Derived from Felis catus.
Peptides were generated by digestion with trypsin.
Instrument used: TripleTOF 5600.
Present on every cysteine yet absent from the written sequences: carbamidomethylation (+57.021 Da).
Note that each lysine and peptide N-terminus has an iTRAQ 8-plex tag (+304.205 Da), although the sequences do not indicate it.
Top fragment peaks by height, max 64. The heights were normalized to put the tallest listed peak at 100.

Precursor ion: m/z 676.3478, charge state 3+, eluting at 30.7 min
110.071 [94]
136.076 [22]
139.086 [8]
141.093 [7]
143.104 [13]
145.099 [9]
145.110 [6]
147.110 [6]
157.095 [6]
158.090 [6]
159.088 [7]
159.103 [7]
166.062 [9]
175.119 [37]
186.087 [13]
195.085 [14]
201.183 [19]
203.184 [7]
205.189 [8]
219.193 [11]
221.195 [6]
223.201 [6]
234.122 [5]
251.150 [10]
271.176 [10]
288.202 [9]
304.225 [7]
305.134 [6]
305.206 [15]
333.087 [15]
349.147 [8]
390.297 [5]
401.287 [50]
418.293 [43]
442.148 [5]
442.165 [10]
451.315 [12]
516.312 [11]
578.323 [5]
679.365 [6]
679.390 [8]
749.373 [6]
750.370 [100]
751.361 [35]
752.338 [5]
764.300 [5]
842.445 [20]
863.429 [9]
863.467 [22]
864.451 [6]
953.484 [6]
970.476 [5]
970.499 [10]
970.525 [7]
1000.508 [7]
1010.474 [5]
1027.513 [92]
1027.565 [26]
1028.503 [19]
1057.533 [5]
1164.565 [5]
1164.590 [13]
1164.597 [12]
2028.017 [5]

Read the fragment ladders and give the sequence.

The 3+ precursor ion, m/z 676.3478, has neutral mass 2026.022 Da.

The y ladder begins at 19.018 (water plus a proton) and is read from the C-terminus:
y1 175.119: +156.101 = R
y2 288.202: +113.083 = L/I
y3 401.287: +113.085 = L/I
y4 516.312: +115.025 = D
y5 679.365: +163.053 = Y
y6 842.445: +163.080 = Y
y7 970.499: +128.054 = Q
y8 1027.513: +57.014 = G
y9 1164.590: +137.077 = H
Interval from the last y ion to the full peptide (MH+): 862.44 = a gap (residues unknown)

The b ladder begins at 1.007 (a proton) and is read from the N-terminus:
b1 418.293: +417.286 = L/I with the terminal +304.21
b2 578.323: +160.030 = C(+57.02)
b4 750.370: +172.047 = a mass that would fit D + G
b5 863.467: +113.097 = L/I
b6 1000.508: +137.041 = H
b7 1057.533: +57.025 = G

That gives LC<172.047>LHGQYYDLLR; these steps do not settle the rest. L stands for leucine or isoleucine, which have the same mass.

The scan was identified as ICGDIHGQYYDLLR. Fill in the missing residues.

172.047: GD, 172.048 by calculation
Whole peptide: calculated 2026.025 Da, measured 2026.022.

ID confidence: 0.99
Identified fragments: immonium H (110.071); immonium Y (136.076); y1-NH3 (158.090); y1 (175.119); int GQ (186.087); int HG (195.085); int IH (251.150); y2-NH3 (271.176); y2 (288.202); int CGD (333.087); int GQY (349.147); a1 (390.297); y3 (401.287); b1 (418.293); y4 (516.312); b2 (578.323); y5 (679.365); b4 (750.370); y6 (842.445); b5 (863.467); y7-NH3 (953.484); y7 (970.499); b6 (1000.508); y8 (1027.513); b7 (1057.533); y9 (1164.590)